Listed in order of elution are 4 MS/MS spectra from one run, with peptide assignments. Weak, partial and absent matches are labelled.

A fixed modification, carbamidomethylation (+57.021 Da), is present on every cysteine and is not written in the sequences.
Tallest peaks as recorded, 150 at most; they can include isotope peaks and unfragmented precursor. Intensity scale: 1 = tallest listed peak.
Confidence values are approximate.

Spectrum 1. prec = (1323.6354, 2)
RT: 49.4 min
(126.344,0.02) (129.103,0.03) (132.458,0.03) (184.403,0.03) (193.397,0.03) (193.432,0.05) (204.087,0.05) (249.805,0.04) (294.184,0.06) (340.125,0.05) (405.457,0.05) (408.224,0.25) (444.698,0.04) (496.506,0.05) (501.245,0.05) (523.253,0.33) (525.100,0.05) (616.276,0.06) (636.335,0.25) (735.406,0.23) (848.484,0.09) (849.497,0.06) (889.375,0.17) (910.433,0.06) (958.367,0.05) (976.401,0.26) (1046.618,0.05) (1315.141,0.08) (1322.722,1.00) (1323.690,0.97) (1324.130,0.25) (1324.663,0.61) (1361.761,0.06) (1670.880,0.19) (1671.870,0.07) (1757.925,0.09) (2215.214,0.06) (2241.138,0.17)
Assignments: 294.184 -> y2 +FK, 408.224 -> y3 +N, 523.253 -> y4 +N[Deamidated], 636.335 -> y5 +L, 735.406 -> y6 +V, 848.484 -> y7 +I, 1046.618 -> y9 +VV, 1361.761 -> y12 +ADE, 1670.880 -> y15 +PPD, 1757.925 -> y16 +S, 501.245 -> b4, 616.276 -> b5 +D, 889.375 -> b8 +GTD, 976.401 -> b9 +S, 129.103 -> y1-H2O, 1315.141 -> parent-NH3 2+, 340.125 -> internal-SHD, 1671.870 -> y15 iso1
Possible identities:
1. IYSHDGTDSPPDADEVVIVLN[Deamidated]NFK (0.85)
Source protein: UDP-glucose:glycoprotein glucosyltransferase 1 (UGGT1, Q9NYU2)

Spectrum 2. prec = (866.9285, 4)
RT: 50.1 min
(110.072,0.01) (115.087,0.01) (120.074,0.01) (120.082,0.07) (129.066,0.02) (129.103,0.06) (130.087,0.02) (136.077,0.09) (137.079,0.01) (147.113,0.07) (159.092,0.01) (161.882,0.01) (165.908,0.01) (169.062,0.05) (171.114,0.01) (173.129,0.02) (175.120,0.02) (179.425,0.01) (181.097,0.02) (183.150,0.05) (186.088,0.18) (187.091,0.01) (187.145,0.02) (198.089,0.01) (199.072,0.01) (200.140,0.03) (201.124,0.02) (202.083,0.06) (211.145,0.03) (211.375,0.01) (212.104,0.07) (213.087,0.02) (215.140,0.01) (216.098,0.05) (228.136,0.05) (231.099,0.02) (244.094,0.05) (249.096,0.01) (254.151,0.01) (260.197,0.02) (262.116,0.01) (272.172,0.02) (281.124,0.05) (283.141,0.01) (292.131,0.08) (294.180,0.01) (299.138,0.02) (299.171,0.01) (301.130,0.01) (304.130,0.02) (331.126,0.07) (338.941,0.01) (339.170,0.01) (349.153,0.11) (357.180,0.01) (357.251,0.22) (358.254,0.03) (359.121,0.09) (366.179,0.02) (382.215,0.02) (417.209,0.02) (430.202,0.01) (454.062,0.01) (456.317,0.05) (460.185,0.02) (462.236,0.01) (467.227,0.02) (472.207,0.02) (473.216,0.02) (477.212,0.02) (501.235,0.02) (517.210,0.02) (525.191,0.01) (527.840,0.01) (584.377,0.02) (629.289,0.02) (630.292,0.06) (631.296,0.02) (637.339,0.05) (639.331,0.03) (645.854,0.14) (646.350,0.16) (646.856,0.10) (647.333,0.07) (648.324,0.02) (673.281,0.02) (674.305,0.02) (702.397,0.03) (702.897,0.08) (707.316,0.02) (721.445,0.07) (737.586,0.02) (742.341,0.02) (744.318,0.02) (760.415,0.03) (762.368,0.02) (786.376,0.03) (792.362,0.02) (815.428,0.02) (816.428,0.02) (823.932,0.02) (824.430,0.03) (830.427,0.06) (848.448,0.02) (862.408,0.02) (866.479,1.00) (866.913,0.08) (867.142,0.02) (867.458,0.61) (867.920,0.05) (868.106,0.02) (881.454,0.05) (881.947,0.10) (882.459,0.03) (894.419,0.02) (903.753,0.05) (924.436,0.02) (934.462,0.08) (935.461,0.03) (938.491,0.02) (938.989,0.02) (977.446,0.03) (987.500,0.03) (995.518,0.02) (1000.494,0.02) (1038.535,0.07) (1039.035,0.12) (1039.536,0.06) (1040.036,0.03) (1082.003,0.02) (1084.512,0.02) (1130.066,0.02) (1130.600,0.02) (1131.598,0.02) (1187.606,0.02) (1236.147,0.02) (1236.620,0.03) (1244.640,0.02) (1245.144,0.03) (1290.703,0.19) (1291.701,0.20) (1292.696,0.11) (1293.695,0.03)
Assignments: 147.113 -> y1 +K, 260.197 -> y2 +I, 357.251 -> y3 +P, 456.317 -> y4 +V, 584.377 -> y5 +Q, 721.445 -> y6 +H, 1290.703 -> y11, 645.854 -> y11 2+, 702.397 -> y12 2+ +L, 824.430 -> y14 2+ +Q[Deamidated]D, 881.947 -> y15 2+ +D, 938.491 -> y16 2+ +L, 995.518 -> y17 2+ +N, 1039.035 -> y18 2+ +S, 1244.640 -> y22 2+, 186.088 -> b2 +GQ, 349.153 -> b3 +Y, 477.212 -> b4 +Q, 862.408 -> b8, 977.446 -> b9 +D, 129.103 -> y1-H2O, 130.087 -> y1-NH3, 637.339 -> y11-NH3 2+, 815.428 -> y14-H2O 2+, 1130.066 -> y20-H2O 2+, 1187.606 -> y21-NH3 2+, 169.062 -> b2-NH3, 460.185 -> b4-NH3, 517.210 -> b5-NH3, 630.292 -> b6-NH3, 171.114 -> internal-GL, 173.129 -> internal-LS-CO, 183.150 -> internal-LP-CO, 198.089 -> internal-SQ-H2O, 200.140 -> internal-NL-CO, 201.124 -> internal-LS, 202.083 -> internal-NS, 211.145 -> internal-LP, 212.104 -> internal-PN, 213.087 -> internal-DP, 216.098 -> internal-SQ, 228.136 -> internal-NL, 244.094 -> internal-QD, 281.124 -> internal-PNS-H2O, 292.131 -> internal-QY, 299.138 -> internal-PNS, 299.171 -> internal-QGL, 331.126 -> internal-SQD, 462.236 -> internal-YQGL, 472.207 -> internal-NLDQ[Deamidated], 473.216 -> internal-NNMI, 110.072 -> H immonium, 136.077 -> Y immonium, 137.079 -> Y immonium iso1, 187.091 -> b2 iso1, 358.254 -> y3 iso1, 631.296 -> b6-NH3 iso1, 646.350 -> y11 2+ iso1, 646.856 -> y11 2+ iso2, 938.989 -> y16 2+ iso1, 1039.536 -> y18 2+ iso1, 1040.036 -> y18 2+ iso2, 1245.144 -> y22 2+ iso1, 1291.701 -> y11 iso1, 1292.696 -> y11 iso2, 1293.695 -> y11 iso3
Possible identities:
1. GQYQGLSQDPNSLSNLDQ[Deamidated]DLPNNMIHQVPIK (0.65)
2. GQYQGLSQDPNSLSNLDQDLPN[Deamidated]NMIHQVPIK (0.15)
3. GQYQGLSQDPNSLSNLDQDLPNN[Deamidated]MIHQVPIK (0.10)
Localization is not certain.
Source protein: UDP-glucose:glycoprotein glucosyltransferase 1 (UGGT1, Q9NYU2)

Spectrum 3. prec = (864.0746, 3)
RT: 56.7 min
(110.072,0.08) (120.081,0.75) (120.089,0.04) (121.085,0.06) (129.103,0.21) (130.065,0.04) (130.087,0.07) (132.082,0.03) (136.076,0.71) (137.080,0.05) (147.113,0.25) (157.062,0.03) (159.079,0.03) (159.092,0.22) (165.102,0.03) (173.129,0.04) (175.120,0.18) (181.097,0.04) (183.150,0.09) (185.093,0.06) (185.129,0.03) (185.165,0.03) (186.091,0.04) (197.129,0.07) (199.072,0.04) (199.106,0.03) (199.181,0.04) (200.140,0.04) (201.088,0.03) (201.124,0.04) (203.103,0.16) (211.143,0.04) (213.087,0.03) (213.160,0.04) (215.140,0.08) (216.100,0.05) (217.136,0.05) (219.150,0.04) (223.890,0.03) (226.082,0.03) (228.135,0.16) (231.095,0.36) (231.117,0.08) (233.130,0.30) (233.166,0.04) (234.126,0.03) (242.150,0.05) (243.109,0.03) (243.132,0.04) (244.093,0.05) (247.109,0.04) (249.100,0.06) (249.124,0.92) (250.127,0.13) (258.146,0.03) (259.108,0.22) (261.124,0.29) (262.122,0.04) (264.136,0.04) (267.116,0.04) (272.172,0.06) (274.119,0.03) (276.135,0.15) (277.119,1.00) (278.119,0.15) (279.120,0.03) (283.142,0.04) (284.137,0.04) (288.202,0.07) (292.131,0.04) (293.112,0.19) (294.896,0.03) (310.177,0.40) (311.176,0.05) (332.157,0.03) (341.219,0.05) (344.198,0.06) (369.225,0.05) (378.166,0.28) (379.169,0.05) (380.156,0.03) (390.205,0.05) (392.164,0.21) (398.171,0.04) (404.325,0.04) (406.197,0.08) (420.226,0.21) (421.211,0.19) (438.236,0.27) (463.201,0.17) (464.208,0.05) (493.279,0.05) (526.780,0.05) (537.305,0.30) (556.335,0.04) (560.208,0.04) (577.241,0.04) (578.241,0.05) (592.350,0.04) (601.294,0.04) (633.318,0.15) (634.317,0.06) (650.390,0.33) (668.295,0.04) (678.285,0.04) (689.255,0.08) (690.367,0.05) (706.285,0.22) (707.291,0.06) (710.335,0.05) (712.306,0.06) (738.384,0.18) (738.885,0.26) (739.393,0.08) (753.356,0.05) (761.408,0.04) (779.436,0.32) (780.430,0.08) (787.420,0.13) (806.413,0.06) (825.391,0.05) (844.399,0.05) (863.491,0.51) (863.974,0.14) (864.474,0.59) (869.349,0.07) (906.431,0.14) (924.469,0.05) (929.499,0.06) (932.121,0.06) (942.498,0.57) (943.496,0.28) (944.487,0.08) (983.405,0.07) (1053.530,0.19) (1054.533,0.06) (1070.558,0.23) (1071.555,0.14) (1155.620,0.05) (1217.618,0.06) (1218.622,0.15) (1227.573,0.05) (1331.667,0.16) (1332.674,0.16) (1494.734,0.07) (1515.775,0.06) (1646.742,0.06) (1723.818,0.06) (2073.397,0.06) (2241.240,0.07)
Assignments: 147.113 -> y1 +K, 310.177 -> y2 +Y, 438.236 -> y3 +Q, 537.305 -> y4 +V, 650.390 -> y5 +L, 779.436 -> y6 +E, 942.498 -> y7 +Y, 1070.558 -> y8 +Q, 1217.618 -> y9 +F, 1331.667 -> y10 +N, 1494.734 -> y11 +Y, 277.119 -> b2 +EF, 390.205 -> b3 +I, 129.103 -> y1-H2O, 130.087 -> y1-NH3, 420.226 -> y3-H2O, 421.211 -> y3-NH3, 1053.530 -> y8-NH3, 526.780 -> y8-H2O 2+, 259.108 -> b2-H2O, 249.124 -> a2, 183.150 -> internal-IP-CO, 185.165 -> internal-LV-CO, 200.140 -> internal-VQ-CO, 211.143 -> internal-IP, 213.160 -> internal-LV, 216.100 -> internal-NE-CO, 226.082 -> internal-NE-H2O, 228.135 -> internal-VQ, 233.130 -> internal-PY-CO, 234.126 -> internal-NF-CO, 244.093 -> internal-NE, 261.124 -> internal-PY, 262.122 -> internal-NF, 264.136 -> internal-QY-CO, 276.135 -> internal-FQ, 292.131 -> internal-QY, 293.112 -> internal-EY, 341.219 -> internal-LVQ, 392.164 -> internal-PYM, 406.197 -> internal-YEL, 463.201 -> internal-PYMA, 706.285 -> internal-PYMANE, 120.081 -> F immonium, 136.076 -> Y immonium, 121.085 -> F immonium iso1, 137.080 -> Y immonium iso1, 250.127 -> a2 iso1, 464.208 -> internal-PYMA iso1, 707.291 -> internal-PYMANE iso1, 943.496 -> y7 iso1, 1054.533 -> y8-NH3 iso1, 1071.555 -> y8 iso1, 1218.622 -> y9 iso1, 1332.674 -> y10 iso1
Possible identities:
1. EFIPYMANEYNFQYELVQYK via the M+1 peak (0.85)
Source protein: UDP-glucose:glycoprotein glucosyltransferase 1 (UGGT1, Q9NYU2)

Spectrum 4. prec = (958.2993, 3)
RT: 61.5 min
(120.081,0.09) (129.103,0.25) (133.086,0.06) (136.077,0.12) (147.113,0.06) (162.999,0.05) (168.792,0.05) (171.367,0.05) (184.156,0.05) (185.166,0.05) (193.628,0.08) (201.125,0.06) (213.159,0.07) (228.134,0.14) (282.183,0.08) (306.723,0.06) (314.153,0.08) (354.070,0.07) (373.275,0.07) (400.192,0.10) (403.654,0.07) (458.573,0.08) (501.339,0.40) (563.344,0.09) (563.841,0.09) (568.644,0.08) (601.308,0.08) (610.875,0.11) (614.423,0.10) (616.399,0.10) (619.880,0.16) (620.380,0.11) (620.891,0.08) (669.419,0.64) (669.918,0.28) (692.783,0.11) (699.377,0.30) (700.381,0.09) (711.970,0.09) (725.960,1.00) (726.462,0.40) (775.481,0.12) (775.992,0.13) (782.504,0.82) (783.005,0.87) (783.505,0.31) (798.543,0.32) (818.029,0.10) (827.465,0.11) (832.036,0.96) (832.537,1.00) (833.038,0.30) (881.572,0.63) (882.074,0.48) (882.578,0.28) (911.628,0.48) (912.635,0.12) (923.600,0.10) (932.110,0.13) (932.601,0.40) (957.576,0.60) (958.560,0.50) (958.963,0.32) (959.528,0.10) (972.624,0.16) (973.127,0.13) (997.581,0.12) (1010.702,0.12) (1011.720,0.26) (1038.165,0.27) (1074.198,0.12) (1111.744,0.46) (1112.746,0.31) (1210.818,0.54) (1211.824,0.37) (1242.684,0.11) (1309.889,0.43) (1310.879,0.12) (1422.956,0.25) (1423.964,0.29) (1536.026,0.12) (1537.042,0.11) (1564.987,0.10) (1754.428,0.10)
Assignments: 147.113 -> y1 +K, 373.275 -> y3 +LL, 501.339 -> y5 +GA, 614.423 -> y6 +L, 798.543 -> y8 +AL, 911.628 -> y9 +L, 1010.702 -> y10 +V, 1111.744 -> y11 +T, 1210.818 -> y12 +V, 1309.889 -> y13 +V, 1422.956 -> y14 +L, 1536.026 -> y15 +L, 400.192 -> b4, 699.377 -> b7 +SVL, 827.465 -> b8 +K, 997.581 -> b10 +GL, 563.344 -> b11 2+ +K, 619.880 -> b12 2+ +L, 669.419 -> b13 2+ +V, 725.960 -> b14 2+ +L, 782.504 -> b15 2+ +L, 832.036 -> b16 2+ +V, 881.572 -> b17 2+ +V, 932.110 -> b18 2+ +T, 1038.165 -> b20 2+ +VL, 129.103 -> y1-H2O, 610.875 -> b12-H2O 2+, 972.624 -> b19-H2O 2+, 185.166 -> internal-VL-CO, 201.125 -> internal-VT, 213.159 -> internal-VL, 563.841 -> b11 2+ iso1, 620.380 -> b12 2+ iso1, 669.918 -> b13 2+ iso1, 700.381 -> b7 iso1, 726.462 -> b14 2+ iso1, 783.005 -> b15 2+ iso1, 783.505 -> b15 2+ iso2, 832.537 -> b16 2+ iso1, 833.038 -> b16 2+ iso2, 882.074 -> b17 2+ iso1, 882.578 -> b17 2+ iso2, 912.635 -> y9 iso1, 973.127 -> b19-H2O 2+ iso1, 1112.746 -> y11 iso1, 1211.824 -> y12 iso1, 1423.964 -> y14 iso1, 1537.042 -> y15 iso1
Possible identities:
1. GRADSVLKGLKLVLLVVTVLALLGALLK (0.99)
Source protein: Protein FAM187B (FAM187B, Q17R55)

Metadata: This sample is of Homo sapiens origin. Digestion of the proteins employed trypsin. Fragmentation was carried out by HCD.